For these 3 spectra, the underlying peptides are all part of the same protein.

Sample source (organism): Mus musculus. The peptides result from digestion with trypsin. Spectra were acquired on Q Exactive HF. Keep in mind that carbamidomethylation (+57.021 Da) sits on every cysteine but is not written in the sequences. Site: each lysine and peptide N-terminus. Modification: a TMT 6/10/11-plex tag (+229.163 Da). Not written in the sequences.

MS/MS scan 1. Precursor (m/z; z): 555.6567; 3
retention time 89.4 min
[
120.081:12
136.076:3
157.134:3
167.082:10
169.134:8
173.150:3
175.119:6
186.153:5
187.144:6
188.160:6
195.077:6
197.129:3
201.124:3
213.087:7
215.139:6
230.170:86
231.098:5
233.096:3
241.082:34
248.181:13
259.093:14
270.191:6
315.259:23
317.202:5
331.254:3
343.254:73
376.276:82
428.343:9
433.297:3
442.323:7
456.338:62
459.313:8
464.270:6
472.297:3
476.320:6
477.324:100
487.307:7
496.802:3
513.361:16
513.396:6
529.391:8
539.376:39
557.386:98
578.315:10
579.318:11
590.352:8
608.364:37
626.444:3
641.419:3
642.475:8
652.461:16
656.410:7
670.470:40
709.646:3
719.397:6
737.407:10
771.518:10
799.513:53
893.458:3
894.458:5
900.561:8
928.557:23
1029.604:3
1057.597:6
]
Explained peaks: {"376.276": "y1+ +K", "477.324": "y2+ +T", "608.364": "y3+ +M", "737.407": "y4+ +E", "343.254": "b1+ +L", "456.338": "b2+ +I", "557.386": "b3+ +T", "670.470": "b4+ +L", "799.513": "b5+ +E", "928.557": "b6+ +E", "1057.597": "b7+ +E", "459.313": "y2-H2O+", "590.352": "y3-H2O+", "719.397": "y4-H2O+", "539.376": "b3-H2O+", "652.461": "b4-H2O+", "315.259": "a1+", "428.343": "a2+", "529.391": "a3+", "642.475": "a4+", "771.518": "a5+", "900.561": "a6+", "1029.604": "a7+", "187.144": "internal IT-CO", "197.129": "internal IT-H2O", "215.139": "internal IT", "231.098": "internal EE-CO", "233.096": "internal MT", "241.082": "internal EE-H2O", "259.093": "internal EE", "230.170": "cleaved tag"}
First choice: LITLEEEMTK
Match probability: 99%
Not ruled out: none

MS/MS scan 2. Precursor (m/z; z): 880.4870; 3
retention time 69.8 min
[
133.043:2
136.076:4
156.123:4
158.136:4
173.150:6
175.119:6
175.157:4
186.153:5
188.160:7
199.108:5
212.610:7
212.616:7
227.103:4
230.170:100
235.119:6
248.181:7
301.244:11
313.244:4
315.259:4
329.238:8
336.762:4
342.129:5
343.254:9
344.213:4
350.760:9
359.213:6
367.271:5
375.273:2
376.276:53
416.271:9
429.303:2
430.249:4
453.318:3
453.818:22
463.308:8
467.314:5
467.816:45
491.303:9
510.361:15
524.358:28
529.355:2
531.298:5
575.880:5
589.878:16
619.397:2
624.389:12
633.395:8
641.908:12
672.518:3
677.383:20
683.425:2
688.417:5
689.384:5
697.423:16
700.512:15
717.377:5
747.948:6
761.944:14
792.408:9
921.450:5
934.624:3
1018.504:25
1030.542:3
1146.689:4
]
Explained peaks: {"376.276": "y1+ +K", "491.303": "y2+ +D", "677.383": "y3+ +W", "792.408": "y4+ +D", "921.450": "y5+ +E", "1018.504": "y6+ +P", "343.254": "b1+ +I", "700.512": "b2+ +K", "350.760": "b2++", "934.624": "b4+ +PH", "467.816": "b4++", "524.358": "b5++ +L", "589.878": "b6++ +M", "633.395": "b7++ +S", "697.423": "b8++ +Q", "761.944": "b9++ +E", "624.389": "b7-H2O++", "688.417": "b8-H2O++", "315.259": "a1+", "672.518": "a2+", "199.108": "internal PE-CO", "227.103": "internal PE", "235.119": "internal PH", "342.129": "internal PED", "230.170": "cleaved tag"}
First choice: IKPHLMSQEVPEDWDK
Match probability: 99%
Not ruled out: none

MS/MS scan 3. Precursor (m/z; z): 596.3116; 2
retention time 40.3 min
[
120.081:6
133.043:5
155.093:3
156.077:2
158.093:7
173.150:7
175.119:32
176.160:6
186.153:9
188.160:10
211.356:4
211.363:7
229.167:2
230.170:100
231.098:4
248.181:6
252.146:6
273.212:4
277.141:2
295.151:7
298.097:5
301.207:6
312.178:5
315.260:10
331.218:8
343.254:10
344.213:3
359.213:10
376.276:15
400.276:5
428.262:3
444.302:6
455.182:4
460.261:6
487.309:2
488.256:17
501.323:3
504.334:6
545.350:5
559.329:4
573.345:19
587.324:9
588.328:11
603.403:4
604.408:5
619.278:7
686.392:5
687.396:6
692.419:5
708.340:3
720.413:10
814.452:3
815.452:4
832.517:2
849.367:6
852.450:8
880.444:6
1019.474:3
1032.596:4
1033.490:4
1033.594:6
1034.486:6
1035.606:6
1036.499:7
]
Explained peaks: {"175.119": "y1+ +R", "312.178": "y2+ +H", "619.278": "y4+ +FC", "849.367": "y6+ +TE", "343.254": "b1+ +I", "444.302": "b2+ +T", "573.345": "b3+ +E", "720.413": "b4+ +F", "880.444": "b5+ +C", "158.093": "y1-NH3+", "295.151": "y2-NH3+", "455.182": "y3-NH3+", "315.260": "a1+", "545.350": "a3+", "692.419": "a4+", "852.450": "a5+", "120.081": "immonium F", "133.043": "immonium C(cam)", "230.170": "cleaved tag"}
First choice: ITEFCHR
Match probability: 99%
Not ruled out: none

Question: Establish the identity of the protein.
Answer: Protein disulfide-isomerase (P4hb, P09103).

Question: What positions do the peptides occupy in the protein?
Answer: LITLEEEMTK (319-328), ITEFCHR (341-347), IKPHLMSQEVPEDWDK (353-368).

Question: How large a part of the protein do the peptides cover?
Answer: Sequence coverage: 33/509 residues, 6%.